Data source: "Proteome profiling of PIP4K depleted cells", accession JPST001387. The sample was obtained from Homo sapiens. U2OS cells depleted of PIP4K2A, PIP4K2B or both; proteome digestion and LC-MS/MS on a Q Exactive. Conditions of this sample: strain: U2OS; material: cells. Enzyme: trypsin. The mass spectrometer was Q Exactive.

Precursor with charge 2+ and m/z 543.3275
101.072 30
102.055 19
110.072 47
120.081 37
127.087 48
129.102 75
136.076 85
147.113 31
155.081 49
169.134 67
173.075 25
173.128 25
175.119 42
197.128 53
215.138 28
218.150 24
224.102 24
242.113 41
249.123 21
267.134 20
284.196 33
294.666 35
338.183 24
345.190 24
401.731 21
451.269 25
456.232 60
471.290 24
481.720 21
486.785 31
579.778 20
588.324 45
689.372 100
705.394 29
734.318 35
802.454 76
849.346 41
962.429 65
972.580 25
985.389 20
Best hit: LGILTHLYR (prob. 0.99)
PTMs: none
Calculated mass: 1084.6393 Da
Mass error: +1.0 ppm
Intensity explained: 38%
Bonds covered: 7 of 8
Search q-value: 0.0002
Precursor neutral mass: 1084.640 Da
Order taken from the database: G2-I3
Peak identities:
101.072 30 ?
102.055 19 ?
110.072 47 H immonium
120.081 37 ?
127.087 48 ?
129.102 75 ?
136.076 85 Y immonium
147.113 31 ?
155.081 49 ?
169.134 67 ?
173.075 25 ?
173.128 25 ?
175.119 42 y1
197.128 53 ?
215.138 28 ?
218.150 24 ?
224.102 24 ?
242.113 41 ?
249.123 21 ?
267.134 20 ?
284.196 33 b3
294.666 35 y4^2+
338.183 24 y2
345.190 24 y5^2+
401.731 21 y6^2+
451.269 25 y3
456.232 60 ?
471.290 24 ?
481.720 21 ?
486.785 31 y8^2+
579.778 20 ?
588.324 45 y4
689.372 100 y5
705.394 29 ?
734.318 35 ?
802.454 76 y6
849.346 41 ?
962.429 65 ?
972.580 25 ?
985.389 20 ?
Looks chimeric with: GPSLNPVLDYDHGSR/3 at m/z 542.93, with b2 155.081, b3 242.113, y4 456.232, y6 734.318, y7 849.346, y8 962.429